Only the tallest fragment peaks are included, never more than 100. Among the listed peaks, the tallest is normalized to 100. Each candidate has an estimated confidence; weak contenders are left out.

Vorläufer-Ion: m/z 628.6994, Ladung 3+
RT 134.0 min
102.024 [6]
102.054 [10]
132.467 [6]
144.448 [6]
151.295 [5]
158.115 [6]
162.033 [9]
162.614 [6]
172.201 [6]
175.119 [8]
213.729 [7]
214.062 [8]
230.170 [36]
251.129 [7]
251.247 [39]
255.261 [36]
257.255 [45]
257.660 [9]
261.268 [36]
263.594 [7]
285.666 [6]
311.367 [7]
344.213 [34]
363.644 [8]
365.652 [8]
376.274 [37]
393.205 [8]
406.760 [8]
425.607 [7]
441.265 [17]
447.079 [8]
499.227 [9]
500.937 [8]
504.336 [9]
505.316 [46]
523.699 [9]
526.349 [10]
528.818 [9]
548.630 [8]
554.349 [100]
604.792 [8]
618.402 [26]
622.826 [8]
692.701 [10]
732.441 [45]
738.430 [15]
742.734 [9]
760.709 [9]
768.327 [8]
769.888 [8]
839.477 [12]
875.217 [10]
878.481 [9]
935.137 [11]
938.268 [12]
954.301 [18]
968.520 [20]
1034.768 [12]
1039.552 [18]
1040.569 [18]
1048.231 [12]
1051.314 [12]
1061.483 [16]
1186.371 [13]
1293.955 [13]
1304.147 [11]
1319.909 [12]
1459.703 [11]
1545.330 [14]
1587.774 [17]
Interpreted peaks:
102.054  imm E
230.170  intact tag
344.213  b1
376.274  y1
441.265  b2
505.316  y2
526.349  a3
554.349  b3
618.402  y3
732.441  y4
738.430  b5
839.477  b6
968.520  b7
1039.552  b8
Suggested sequence: [+229.1629]-NPLPSTEAINLEK[+229.1629]
Probability correct: 0.99
Theoretical neutral mass: 1883.0770 Da
Mass error: -0.3 ppm
Explained intensity: 40%

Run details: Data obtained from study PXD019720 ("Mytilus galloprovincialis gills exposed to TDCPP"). The sample analysed here came from Mytilus galloprovincialis. Conditions of this sample: run type: fraction series; material: gills; mixed conditions: control, solvent control (acetone) and TDCPP 10 µg/L at 7 and 28 days; extract: high pH reversed-phase peptide fraction; fraction: fraction 5. Protease for the digest: trypsin. Instrument: LTQ Orbitrap Elite.